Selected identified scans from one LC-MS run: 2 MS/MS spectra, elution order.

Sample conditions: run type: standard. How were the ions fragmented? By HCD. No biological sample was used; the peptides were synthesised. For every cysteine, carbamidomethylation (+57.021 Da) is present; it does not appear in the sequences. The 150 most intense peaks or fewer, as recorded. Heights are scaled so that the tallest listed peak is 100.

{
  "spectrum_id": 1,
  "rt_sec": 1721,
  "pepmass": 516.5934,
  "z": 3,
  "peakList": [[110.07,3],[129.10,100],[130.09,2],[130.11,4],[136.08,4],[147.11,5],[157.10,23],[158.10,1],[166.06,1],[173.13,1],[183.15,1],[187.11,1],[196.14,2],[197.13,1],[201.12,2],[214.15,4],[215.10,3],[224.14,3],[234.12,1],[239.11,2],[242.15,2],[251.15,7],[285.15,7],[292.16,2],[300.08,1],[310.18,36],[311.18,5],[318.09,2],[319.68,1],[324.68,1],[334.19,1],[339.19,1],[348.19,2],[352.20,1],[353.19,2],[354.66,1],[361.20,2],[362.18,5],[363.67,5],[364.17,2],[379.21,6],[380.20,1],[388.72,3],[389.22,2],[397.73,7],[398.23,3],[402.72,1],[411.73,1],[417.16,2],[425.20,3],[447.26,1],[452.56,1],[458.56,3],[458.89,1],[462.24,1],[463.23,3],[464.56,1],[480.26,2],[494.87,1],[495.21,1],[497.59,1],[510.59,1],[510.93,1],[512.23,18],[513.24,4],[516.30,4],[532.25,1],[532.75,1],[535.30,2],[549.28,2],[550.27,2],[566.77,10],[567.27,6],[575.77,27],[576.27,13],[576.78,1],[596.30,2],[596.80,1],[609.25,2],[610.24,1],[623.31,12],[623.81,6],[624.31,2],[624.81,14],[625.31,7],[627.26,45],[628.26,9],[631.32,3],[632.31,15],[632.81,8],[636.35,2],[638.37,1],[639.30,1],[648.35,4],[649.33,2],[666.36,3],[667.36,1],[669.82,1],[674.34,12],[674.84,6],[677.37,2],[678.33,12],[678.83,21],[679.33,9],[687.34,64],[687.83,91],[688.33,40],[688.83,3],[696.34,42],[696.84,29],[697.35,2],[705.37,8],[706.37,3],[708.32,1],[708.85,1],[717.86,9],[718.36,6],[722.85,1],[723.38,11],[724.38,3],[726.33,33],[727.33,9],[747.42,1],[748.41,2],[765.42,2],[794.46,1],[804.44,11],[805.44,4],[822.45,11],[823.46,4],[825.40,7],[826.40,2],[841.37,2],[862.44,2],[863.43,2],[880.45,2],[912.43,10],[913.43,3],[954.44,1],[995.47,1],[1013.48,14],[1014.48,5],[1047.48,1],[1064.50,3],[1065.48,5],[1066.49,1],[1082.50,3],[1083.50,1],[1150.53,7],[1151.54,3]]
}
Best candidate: GVQIHTSVVDSDYK, secure
Elemental formula: C67H106N18O24 | Share of listed intensity explained: 80%
Labelled peaks:
m/z 147.11: y1
m/z 310.18: y2
m/z 425.20: y3
m/z 512.23: y4
m/z 627.26: y5
m/z 726.33: y6
m/z 363.67: y6++
m/z 825.40: y7
m/z 912.43: y8
m/z 1013.48: y9
m/z 1150.53: y10
m/z 575.77: y10++
m/z 632.31: y11++
m/z 696.34: y12++
m/z 464.56: y12+++
m/z 497.59: y13+++
m/z 157.10: b2
m/z 285.15: b3
m/z 535.30: b5
m/z 636.35: b6
m/z 723.38: b7
m/z 822.45: b8
m/z 411.73: b8++
m/z 130.09: y1-NH3
m/z 292.16: y2-H2O
m/z 495.21: y4-NH3
m/z 609.25: y5-H2O
m/z 610.24: y5-NH3
m/z 708.32: y6-H2O
m/z 354.66: y6-H2O++
m/z 995.47: y9-H2O
m/z 566.77: y10-H2O++
m/z 623.31: y11-H2O++
m/z 687.34: y12-H2O++
m/z 687.83: y12-NH3++
m/z 705.37: b7-H2O
m/z 353.19: b7-H2O++
m/z 804.44: b8-H2O
m/z 402.72: b8-H2O++
m/z 129.10: a2
m/z 794.46: a8
m/z 510.59: precursor-H2O+++
m/z 187.11: int. SV
m/z 214.15: int. QI-CO
m/z 215.10: int. VD
m/z 239.11: int. HT
m/z 242.15: int. QI
m/z 251.15: int. IH
m/z 300.08: int. DSD-H2O
m/z 318.09: int. DSD
m/z 334.19: int. IHT-H2O
m/z 352.20: int. IHT
m/z 379.21: int. QIH
m/z 417.16: int. VDSD
m/z 480.26: int. QIHT
m/z 110.07: Imm-H
m/z 136.08: Imm-Y
m/z 130.11: a2 isotope
m/z 158.10: b2 isotope
m/z 311.18: y2 isotope
m/z 364.17: y6++ isotope
m/z 510.93: precursor-H2O+++ isotope
m/z 513.24: y4 isotope
m/z 567.27: y10-H2O++ isotope
m/z 576.27: y10++ isotope
m/z 576.78: y10++ 2nd isotope
m/z 623.81: y11-H2O++ isotope
m/z 624.31: y11-H2O++ 2nd isotope
m/z 628.26: y5 isotope
m/z 632.81: y11++ isotope
m/z 688.33: y12-NH3++ isotope
m/z 688.83: y12-NH3++ 2nd isotope
m/z 696.84: y12++ isotope
m/z 697.35: y12++ 2nd isotope
m/z 706.37: b7-H2O isotope
m/z 724.38: b7 isotope
m/z 727.33: y6 isotope
m/z 805.44: b8-H2O isotope
m/z 826.40: y7 isotope
m/z 913.43: y8 isotope
m/z 1014.48: y9 isotope
m/z 1151.54: y10 isotope

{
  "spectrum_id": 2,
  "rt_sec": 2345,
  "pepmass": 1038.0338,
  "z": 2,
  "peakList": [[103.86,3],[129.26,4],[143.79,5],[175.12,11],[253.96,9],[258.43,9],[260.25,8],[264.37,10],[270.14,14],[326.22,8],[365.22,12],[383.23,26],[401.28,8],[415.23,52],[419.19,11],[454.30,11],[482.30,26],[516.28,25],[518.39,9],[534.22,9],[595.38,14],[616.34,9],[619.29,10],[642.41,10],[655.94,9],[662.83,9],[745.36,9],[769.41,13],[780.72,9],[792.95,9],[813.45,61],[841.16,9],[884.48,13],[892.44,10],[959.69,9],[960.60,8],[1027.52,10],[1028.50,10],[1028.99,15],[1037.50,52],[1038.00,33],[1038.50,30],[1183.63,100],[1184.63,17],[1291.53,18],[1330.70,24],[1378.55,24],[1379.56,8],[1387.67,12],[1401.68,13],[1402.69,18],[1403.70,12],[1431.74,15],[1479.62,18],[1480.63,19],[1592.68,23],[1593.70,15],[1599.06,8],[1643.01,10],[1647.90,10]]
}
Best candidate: VLGASSETFPTTAPSITPGNK, probable
Elemental formula: C91H147N23O32 | Share of listed intensity explained: 34%
Labelled peaks:
m/z 415.23: y4
m/z 516.28: y5
m/z 813.45: y8
m/z 884.48: y9
m/z 1183.63: y12
m/z 1330.70: y13
m/z 1431.74: y14
m/z 745.36: b8
m/z 892.44: b9
m/z 270.14: int. TAP
m/z 1184.63: y12 isotope